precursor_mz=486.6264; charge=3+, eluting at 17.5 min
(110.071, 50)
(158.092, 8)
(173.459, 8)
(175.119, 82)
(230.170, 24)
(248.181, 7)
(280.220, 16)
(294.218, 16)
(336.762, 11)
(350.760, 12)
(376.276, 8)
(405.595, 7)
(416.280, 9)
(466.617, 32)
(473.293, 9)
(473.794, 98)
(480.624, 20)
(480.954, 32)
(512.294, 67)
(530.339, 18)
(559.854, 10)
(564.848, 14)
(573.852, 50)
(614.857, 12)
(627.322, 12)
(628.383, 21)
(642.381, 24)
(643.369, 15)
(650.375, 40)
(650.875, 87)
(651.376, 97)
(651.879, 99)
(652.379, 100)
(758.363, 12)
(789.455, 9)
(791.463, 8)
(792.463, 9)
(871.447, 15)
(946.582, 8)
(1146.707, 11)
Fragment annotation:
- y_1, 175.12
- y_4, 512.29
- y_5, 627.32
- y_6, 758.36
- y_7, 871.45
- b_1^2+, 294.22
- b_2^2+, 350.76
- b_3^2+, 416.28
- b_4, 946.58
- b_4^2+, 473.79
- b_5^2+, 530.34
- b_6, 1146.71
- b_6^2+, 573.85
- b_7^2+, 642.38
- y_1-NH3, 158.09
- b_6-H2O^2+, 564.85
- prec-H2O^3+, 480.62
- prec-NH3^3+, 480.95
- immonium H, 110.07
- tag ion, 230.17
Leading candidate: [+229.1629]-K[+229.1629]LMDLSHR
Probability: 99%
Modifications: a TMT 6/10/11-plex tag on the N-terminus and a TMT 6/10/11-plex tag on K1
Chemical formula: C58[13C]8H114N16[15N]2O16S
Calculated monoisotopic mass: 1456.8590 Da
Precursor error: -1.1 ppm
Matched intensity: 49%
Bond coverage: 7 of 7
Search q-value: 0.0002
Organism: Homo sapiens
Neutral mass: 1456.857 Da
Order taken from the database: none

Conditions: Material from Homo sapiens was analysed. Recorded for this sample: material: sperm from semen; clinical group: normal. The peptides result from digestion with trypsin. Instrument: Orbitrap Fusion, HCD.